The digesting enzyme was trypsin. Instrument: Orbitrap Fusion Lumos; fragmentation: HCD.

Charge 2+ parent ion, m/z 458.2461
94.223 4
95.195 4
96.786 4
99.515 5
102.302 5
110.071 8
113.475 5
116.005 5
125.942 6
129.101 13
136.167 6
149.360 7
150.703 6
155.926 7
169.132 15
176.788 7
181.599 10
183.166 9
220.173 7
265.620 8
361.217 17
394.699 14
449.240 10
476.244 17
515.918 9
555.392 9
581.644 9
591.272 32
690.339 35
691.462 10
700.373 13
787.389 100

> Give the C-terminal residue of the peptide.
Arginine (R)

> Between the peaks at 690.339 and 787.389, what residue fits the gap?
The spacing comes out at 97.050. That corresponds to proline (P), residue mass 97.053.

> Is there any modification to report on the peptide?
No reportable modification.

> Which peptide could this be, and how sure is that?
{"KPVDDVSR": "almost certain"}

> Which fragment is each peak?
  361.22 y3
  476.24 y4
  591.27 y5
  690.34 y6
  787.39 y7
  449.24 p-H2O^2

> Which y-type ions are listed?
y3, y4, y5, y6 and y7.